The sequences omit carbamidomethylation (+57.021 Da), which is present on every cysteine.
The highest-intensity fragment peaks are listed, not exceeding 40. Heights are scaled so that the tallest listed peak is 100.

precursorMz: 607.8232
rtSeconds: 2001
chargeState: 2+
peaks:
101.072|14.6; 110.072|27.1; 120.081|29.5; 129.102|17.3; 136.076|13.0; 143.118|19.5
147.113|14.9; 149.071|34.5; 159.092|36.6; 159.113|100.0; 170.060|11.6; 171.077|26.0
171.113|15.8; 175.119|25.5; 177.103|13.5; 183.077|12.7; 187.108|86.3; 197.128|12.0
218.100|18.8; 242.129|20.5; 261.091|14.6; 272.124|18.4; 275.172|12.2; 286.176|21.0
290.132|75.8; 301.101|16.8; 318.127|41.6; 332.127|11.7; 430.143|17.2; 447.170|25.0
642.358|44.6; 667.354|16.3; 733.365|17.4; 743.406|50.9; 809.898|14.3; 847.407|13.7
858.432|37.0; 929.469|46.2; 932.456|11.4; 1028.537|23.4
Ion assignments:
- 175.119: y1
- 642.358: y5
- 743.406: y6
- 858.432: y7
- 929.469: y8
- 1028.537: y9
- 187.108: b2
- 286.176: b3
- 159.113: a2
- 143.118: VA-28 internal
- 171.113: VA internal
- 101.072: imm. Q
Peptide candidates:
* SVVADTPELQR (prob. 99%)
Precursor error: +1.3 ppm; Explained intensity: 45%; Bond coverage: 6 of 10; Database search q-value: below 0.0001; Protein's organism: Homo sapiens; Termini: one end was not made by the enzyme

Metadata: The sample originates from Homo sapiens. Recorded for this sample: material: brain microvessels; extract: tryptic peptides (FASP). Digest: trypsin. MS/MS on Q Exactive HF, fragmentation by HCD.